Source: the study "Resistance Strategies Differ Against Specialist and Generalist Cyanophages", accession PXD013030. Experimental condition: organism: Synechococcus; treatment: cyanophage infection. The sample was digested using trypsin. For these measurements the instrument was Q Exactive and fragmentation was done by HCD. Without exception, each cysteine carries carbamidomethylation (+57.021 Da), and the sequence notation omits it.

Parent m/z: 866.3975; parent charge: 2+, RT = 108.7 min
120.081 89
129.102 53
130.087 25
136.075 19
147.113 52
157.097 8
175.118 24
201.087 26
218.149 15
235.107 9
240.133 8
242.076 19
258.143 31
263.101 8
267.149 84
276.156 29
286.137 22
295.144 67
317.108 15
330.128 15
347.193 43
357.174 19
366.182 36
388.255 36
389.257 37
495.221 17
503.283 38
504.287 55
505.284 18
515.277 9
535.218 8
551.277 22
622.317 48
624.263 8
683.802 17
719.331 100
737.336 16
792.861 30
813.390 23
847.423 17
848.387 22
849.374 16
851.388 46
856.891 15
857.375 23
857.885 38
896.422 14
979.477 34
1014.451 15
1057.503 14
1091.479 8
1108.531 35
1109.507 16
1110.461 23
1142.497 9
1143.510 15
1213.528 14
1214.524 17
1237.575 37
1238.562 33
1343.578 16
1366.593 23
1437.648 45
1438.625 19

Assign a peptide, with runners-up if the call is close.
FFAEEEKNDAGFAEK
Estimated confidence: almost certain, 99%

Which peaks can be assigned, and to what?
F immonium at 120.081, y1-H2O at 129.102, y1-NH3 at 130.087, y1 at 147.113, internal-AE at 201.087, y2-H2O at 258.143, a2 at 267.149, y2 at 276.156, b2 at 295.144, internal-AEE at 330.128, y3 at 347.193, b3 at 366.182, b4 at 495.221, y5 at 551.277, y6 at 622.317, b5 at 624.263, y12++ at 683.802, y13++ at 719.331, y7 at 737.336, y14++ at 792.861, y8 at 851.388, precursor-H2O++ at 857.375, precursor-NH3++ at 857.885, y9 at 979.477, y10-NH3 at 1091.479, y10 at 1108.531, b9 at 1110.461, y11 at 1237.575, y12 at 1366.593, y13 at 1437.648, b13-H2O at 1438.625